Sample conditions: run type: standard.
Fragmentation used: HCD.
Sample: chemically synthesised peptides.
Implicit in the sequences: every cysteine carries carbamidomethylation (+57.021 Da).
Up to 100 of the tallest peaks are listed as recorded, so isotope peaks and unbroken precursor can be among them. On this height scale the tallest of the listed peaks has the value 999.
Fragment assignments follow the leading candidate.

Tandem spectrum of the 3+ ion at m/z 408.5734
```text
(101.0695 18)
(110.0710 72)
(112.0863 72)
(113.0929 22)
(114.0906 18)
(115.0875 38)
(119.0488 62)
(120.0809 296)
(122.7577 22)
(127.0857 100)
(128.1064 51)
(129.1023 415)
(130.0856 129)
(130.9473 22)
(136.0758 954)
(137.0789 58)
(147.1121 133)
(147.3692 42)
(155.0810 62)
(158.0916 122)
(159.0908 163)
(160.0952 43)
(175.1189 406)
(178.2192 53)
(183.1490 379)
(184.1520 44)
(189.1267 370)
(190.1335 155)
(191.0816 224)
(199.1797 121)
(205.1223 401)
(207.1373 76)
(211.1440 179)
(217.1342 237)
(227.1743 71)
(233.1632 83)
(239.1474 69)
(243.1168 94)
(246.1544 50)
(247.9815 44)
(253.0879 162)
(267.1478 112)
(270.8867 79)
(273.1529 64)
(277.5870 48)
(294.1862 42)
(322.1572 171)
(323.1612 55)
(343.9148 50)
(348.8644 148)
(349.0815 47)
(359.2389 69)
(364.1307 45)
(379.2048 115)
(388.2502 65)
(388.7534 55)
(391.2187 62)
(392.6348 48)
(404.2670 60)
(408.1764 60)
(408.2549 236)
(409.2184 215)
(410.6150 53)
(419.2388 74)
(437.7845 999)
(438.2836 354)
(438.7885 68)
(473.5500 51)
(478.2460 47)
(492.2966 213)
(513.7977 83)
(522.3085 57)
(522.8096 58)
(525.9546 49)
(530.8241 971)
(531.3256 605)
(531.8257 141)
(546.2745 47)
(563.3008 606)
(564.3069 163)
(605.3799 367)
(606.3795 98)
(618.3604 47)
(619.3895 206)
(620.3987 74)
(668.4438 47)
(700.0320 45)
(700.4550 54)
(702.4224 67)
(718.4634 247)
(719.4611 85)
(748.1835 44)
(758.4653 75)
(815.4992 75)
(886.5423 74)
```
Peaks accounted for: 175.12 y1 | 246.15 y2 | 359.24 y3 | 619.39 y5 | 388.25 y6^2 | 437.78 y7^2 | 530.82 y8^2 | 158.09 y1-17 | 758.47 y6-17 | 522.31 y8-17^2 | 322.16 a2 | 112.09 immonium R-17 | 120.08 immonium F | 136.08 immonium Y | 159.09 immonium W | 137.08 immonium Y iso1 | 160.10 immonium W iso1 | 323.16 a2 iso1 | 388.75 y6^2 iso1 | 438.28 y7^2 iso1 | 438.79 y7^2 iso2 | 522.81 y8-17^2 iso1 | 531.33 y8^2 iso1 | 531.83 y8^2 iso2 | 620.40 y5 iso1
Peptide call: YWVRFLLAR, probability 99%
Modified residues: none | Chemical formula: C61H90N16O11 | Mass error: +0.7 ppm | Intensity explained: 44% | Backbone bonds with an ion: 7 of 8